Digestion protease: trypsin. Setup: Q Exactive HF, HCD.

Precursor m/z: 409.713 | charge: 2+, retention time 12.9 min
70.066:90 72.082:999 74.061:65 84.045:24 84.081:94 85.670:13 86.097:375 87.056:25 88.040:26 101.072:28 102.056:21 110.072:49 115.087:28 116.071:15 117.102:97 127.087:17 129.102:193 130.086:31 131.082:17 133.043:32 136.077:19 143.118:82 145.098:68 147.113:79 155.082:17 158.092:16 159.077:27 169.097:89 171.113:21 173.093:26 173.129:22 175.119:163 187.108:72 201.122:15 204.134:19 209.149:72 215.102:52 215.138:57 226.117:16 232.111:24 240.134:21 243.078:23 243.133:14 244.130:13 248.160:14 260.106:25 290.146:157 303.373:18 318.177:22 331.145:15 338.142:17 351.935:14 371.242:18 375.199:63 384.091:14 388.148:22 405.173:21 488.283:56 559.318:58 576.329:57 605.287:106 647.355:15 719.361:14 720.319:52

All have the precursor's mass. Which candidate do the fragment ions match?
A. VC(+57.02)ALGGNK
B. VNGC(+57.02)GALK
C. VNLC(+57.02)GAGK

Answer: A (VC(+57.02)ALGGNK).

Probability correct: 99%
Fragment annotation: 72.08: V immonium, 86.10: L/I immonium, 129.10: y(1)-H2O, 84.08: K-NH3 immonium, 143.12: int. LG-CO, 147.11: y(1), 375.20: y(4), 559.32: y(6), 488.28: y(5), 133.04: C(cam) immonium, 130.09: y(1)-NH3, 87.06: N immonium, 260.11: b(2), 232.11: a(2), 318.18: y(3), 171.11: int. LG, 331.15: b(3), 719.36: y(7), 244.13: y(2)-NH3